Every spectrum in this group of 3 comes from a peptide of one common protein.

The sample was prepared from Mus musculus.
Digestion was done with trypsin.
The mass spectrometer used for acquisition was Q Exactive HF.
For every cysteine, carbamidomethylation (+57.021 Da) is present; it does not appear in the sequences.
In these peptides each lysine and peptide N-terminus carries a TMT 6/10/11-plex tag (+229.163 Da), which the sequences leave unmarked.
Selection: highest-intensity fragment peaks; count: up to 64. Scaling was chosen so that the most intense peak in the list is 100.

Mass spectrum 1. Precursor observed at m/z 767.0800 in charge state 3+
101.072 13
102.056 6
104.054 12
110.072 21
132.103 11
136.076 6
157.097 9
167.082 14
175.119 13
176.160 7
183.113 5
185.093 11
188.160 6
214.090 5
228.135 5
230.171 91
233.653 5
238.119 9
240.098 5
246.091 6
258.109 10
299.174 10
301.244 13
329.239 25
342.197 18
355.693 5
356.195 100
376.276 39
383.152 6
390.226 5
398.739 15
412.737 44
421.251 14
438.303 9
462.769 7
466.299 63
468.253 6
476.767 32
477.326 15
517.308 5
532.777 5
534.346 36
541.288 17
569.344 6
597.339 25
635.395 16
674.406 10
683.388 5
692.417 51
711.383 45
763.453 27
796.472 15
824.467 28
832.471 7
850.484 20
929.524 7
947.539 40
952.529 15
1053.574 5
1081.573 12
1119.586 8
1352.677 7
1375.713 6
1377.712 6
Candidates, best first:
1. VHMNLQEVGDPSAGTGTK, probability 99%
Peaks accounted for:
101.072 13 imm. Q
102.056 6 imm. E
104.054 12 imm. M
110.072 21 imm. H
132.103 11 none
136.076 6 none
157.097 9 VG internal
167.082 14 PS-H2O internal
175.119 13 none
176.160 7 none
183.113 5 none
185.093 11 PS internal
188.160 6 none
214.090 5 none
228.135 5 NL internal
230.171 91 intact tag
233.653 5 b_2++
238.119 9 none
240.098 5 QE-H2O internal
246.091 6 MN internal
258.109 10 QE internal
299.174 10 b_3++
301.244 13 a_1+
329.239 25 b_1+
342.197 18 none
355.693 5 none
356.195 100 b_4++
376.276 39 y_1+
383.152 6 HMN internal
390.226 5 none
398.739 15 none
412.737 44 b_5++
421.251 14 none
438.303 9 a_2+
462.769 7 none
466.299 63 b_2+
468.253 6 b_6-NH3++
476.767 32 b_6++
477.326 15 y_2+
517.308 5 none
532.777 5 b_7-NH3++
534.346 36 y_3+
541.288 17 b_7++
569.344 6 a_3+
597.339 25 b_3+
635.395 16 y_4+
674.406 10 y_5-H2O+
683.388 5 a_4+
692.417 51 y_5+
711.383 45 b_4+
763.453 27 y_6+
796.472 15 a_5+
824.467 28 b_5+
832.471 7 y_7-H2O+
850.484 20 y_7+
929.524 7 y_8-H2O+
947.539 40 y_8+
952.529 15 b_6+
1053.574 5 a_7+
1081.573 12 b_7+
1119.586 8 y_10+
1352.677 7 b_10+
1375.713 6 none
1377.712 6 none

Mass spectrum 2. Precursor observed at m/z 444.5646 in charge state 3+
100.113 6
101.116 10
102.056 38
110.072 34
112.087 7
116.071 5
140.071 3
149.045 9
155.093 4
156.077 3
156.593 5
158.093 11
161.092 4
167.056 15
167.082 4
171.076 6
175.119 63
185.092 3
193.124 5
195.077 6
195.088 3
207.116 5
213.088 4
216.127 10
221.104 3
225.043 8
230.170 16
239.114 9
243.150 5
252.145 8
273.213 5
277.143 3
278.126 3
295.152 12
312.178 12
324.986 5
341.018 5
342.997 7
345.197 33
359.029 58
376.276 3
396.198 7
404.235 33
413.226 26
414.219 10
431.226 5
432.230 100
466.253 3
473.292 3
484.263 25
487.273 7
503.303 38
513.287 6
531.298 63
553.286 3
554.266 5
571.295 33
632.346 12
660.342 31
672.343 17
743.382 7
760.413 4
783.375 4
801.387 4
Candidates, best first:
1. DSVETSATHR, probability 99%
Peaks accounted for:
100.113 6 none
101.116 10 none
102.056 38 imm. E
110.072 34 imm. H
112.087 7 imm. R-NH3
116.071 5 none
140.071 3 none
149.045 9 none
155.093 4 none
156.077 3 none
156.593 5 y_2++
158.093 11 y_1-NH3+
161.092 4 none
167.056 15 none
167.082 4 none
171.076 6 none
175.119 63 y_1+
185.092 3 none
193.124 5 none
195.077 6 none
195.088 3 none
207.116 5 y_3++
213.088 4 none
216.127 10 none
221.104 3 TH-H2O internal
225.043 8 none
230.170 16 intact tag
239.114 9 TH internal
243.150 5 none
252.145 8 none
273.213 5 none
277.143 3 y_5-H2O++
278.126 3 none
295.152 12 y_2-NH3+
312.178 12 y_2+
324.986 5 none
341.018 5 none
342.997 7 none
345.197 33 b_1+
359.029 58 none
376.276 3 none
396.198 7 y_3-NH3+
404.235 33 a_2+
413.226 26 y_3+
414.219 10 b_2-H2O+
431.226 5 none
432.230 100 b_2+
466.253 3 y_4-H2O+
473.292 3 none
484.263 25 y_4+
487.273 7 none
503.303 38 a_3+
513.287 6 b_3-H2O+
531.298 63 b_3+
553.286 3 y_5-H2O+
554.266 5 y_5-NH3+
571.295 33 y_5+
632.346 12 a_4+
660.342 31 b_4+
672.343 17 y_6+
743.382 7 b_5-H2O+
760.413 4 none
783.375 4 y_7-H2O+
801.387 4 y_7+

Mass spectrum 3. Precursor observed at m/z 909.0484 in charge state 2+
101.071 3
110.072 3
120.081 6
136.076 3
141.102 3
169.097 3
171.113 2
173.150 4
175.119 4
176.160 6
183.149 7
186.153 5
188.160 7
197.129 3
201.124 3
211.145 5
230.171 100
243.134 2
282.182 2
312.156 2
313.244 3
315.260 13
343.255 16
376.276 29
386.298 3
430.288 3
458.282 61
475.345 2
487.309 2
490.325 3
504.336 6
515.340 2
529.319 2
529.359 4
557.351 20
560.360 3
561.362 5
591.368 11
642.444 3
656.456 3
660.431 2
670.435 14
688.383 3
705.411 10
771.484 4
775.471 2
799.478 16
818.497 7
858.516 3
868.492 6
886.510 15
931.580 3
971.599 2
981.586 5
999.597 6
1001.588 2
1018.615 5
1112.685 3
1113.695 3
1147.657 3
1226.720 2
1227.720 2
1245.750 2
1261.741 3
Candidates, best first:
1. LDVLESLLNSQK, probability 99%
Peaks accounted for:
101.071 3 imm. Q
110.072 3 none
120.081 6 none
136.076 3 none
141.102 3 none
169.097 3 none
171.113 2 none
173.150 4 none
175.119 4 none
176.160 6 none
183.149 7 none
186.153 5 none
188.160 7 none
197.129 3 none
201.124 3 SL internal
211.145 5 none
230.171 100 intact tag
243.134 2 LE internal
282.182 2 none
312.156 2 none
313.244 3 none
315.260 13 a_1+
343.255 16 b_1+
376.276 29 y_1+
386.298 3 none
430.288 3 a_2+
458.282 61 b_2+
475.345 2 none
487.309 2 y_2-NH3+
490.325 3 none
504.336 6 y_2+
515.340 2 none
529.319 2 none
529.359 4 a_3+
557.351 20 b_3+
560.360 3 none
561.362 5 none
591.368 11 y_3+
642.444 3 a_4+
656.456 3 none
660.431 2 none
670.435 14 b_4+
688.383 3 y_4-NH3+
705.411 10 y_4+
771.484 4 a_5+
775.471 2 none
799.478 16 b_5+
818.497 7 y_5+
858.516 3 a_6+
868.492 6 b_6-H2O+
886.510 15 b_6+
931.580 3 y_6+
971.599 2 a_7+
981.586 5 b_7-H2O+
999.597 6 b_7+
1001.588 2 y_7-NH3+
1018.615 5 y_7+
1112.685 3 b_8+
1113.695 3 b_8+ isotope
1147.657 3 y_8+
1226.720 2 b_9+
1227.720 2 b_9+ isotope
1245.750 2 none
1261.741 3 none

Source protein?
Dystonin (Dst, Q91ZU6).